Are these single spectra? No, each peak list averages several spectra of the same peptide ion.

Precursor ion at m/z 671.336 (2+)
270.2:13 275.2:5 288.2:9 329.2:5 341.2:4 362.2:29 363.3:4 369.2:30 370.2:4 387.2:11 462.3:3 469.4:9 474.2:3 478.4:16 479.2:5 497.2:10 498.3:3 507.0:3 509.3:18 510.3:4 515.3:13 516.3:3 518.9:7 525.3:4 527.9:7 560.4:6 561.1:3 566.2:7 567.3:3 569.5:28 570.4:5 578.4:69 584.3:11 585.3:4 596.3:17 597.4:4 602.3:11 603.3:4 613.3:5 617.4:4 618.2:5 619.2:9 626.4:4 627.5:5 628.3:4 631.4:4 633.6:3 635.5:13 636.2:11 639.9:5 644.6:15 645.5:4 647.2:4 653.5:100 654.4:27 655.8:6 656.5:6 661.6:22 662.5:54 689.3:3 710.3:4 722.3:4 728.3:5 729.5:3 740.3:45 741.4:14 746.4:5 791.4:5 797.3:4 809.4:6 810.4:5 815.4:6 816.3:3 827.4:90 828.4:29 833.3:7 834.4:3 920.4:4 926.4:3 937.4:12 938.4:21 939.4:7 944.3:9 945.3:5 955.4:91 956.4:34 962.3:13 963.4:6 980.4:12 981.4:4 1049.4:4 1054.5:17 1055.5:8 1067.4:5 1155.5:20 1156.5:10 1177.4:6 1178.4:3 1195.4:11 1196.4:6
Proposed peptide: SVTVQSSGSFSQK, 99%
Modified residues: none | Calculated monoisotopic mass: 1340.6572 Da | Bonds covered: 10 of 12 | Stretches of unproven order: S1-V2, Q12-K13
Assigned peaks:
270.2	b(3)-H2O
275.2	y(2)
288.2	b(3)
362.2	y(3)
363.3	y(3) isotope
369.2	b(4)-H2O
387.2	b(4)
469.4	y(9)-H2O++
478.4	y(9)++
497.2	b(5)-H2O
509.3	y(4)
510.3	y(4) isotope
515.3	b(5)
516.3	b(5) isotope
578.4	y(11)++
584.3	b(6)-H2O
596.3	y(5)
597.4	y(5) isotope
602.3	b(6)
603.3	b(6) isotope
636.2	y(6)-NH3
653.5	y(6)
654.4	y(6) isotope
662.5	precursor-H2O++
689.3	b(7)
722.3	y(7)-H2O
728.3	b(8)-H2O
740.3	y(7)
741.4	y(7) isotope
746.4	b(8)
809.4	y(8)-H2O
815.4	b(9)-H2O
827.4	y(8)
828.4	y(8) isotope
833.3	b(9)
834.4	b(9) isotope
937.4	y(9)-H2O
938.4	y(9)-NH3
939.4	y(9)-NH3 isotope
955.4	y(9)
956.4	y(9) isotope
980.4	b(10)
981.4	b(10) isotope
1049.4	b(11)-H2O
1054.5	y(10)
1055.5	y(10) isotope
1067.4	b(11)
1155.5	y(11)
1156.5	y(11) isotope

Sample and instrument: Sample organism: Rattus norvegicus. The fragmentation method was CID. Expect fragment mass errors of up to 0.5 m/z.